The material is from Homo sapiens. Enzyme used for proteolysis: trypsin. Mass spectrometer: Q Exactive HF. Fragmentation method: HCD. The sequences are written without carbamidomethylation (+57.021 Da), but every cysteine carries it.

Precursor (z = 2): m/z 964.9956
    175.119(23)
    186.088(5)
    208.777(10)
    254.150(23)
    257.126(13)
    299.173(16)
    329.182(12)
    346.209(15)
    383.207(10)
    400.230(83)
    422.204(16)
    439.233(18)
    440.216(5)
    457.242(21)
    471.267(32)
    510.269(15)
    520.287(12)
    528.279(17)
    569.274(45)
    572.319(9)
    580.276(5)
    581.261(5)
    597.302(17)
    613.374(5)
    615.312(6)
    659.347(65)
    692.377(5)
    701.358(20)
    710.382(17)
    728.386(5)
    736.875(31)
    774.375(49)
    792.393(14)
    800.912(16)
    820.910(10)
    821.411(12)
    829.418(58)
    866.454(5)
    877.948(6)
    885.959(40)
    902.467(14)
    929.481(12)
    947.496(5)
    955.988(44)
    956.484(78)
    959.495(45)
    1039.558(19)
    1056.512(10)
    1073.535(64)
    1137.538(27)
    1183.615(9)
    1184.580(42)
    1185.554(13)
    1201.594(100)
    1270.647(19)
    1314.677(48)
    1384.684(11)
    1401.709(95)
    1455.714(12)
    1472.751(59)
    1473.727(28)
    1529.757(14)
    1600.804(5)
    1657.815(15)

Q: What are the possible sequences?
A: ASLGQASIQNGKDSTAPQR
Assignment confidence: very strong

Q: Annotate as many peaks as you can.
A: 175.12 is y1; 186.09 is internal GQ; 254.15 is b3-H2O; 257.13 is internal GQA; 299.17 is internal LGQ; 329.18 is b4; 383.21 is y3-NH3; 400.23 is y3; 439.23 is b5-H2O; 440.22 is b5-NH3; 457.24 is b5; 471.27 is y4; 510.27 is b6-H2O; 528.28 is b6; 572.32 is y5; 597.30 is b7-H2O; 615.31 is b7; 659.35 is y6; 701.36 is y13++; 710.38 is b8-H2O; 736.88 is y14++; 774.38 is y7; 792.39 is y15-NH3++; 800.91 is y15++; 820.91 is y16-NH3++; 821.41 is y16-NH3++ M+1; 829.42 is y16++; 885.96 is y17++; 902.47 is y8; 929.48 is y18++; 955.99 is p-H2O++; 956.48 is p-NH3++; 959.50 is y9; 1056.51 is y10-NH3; 1073.54 is y10; 1201.59 is y11; 1270.65 is b13; 1314.68 is y12; 1384.68 is y13-NH3; 1401.71 is y13; 1455.71 is y14-NH3; 1472.75 is y14; 1529.76 is b16; 1600.80 is y15; 1657.82 is y16

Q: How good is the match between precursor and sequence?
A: Compared with the calculated m/z (964.9929), the error amounts to +2.8 ppm.

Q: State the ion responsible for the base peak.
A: At m/z 1201.594: y11, corresponding to the last 11 residues (QNGKDSTAPQR), charge 1+.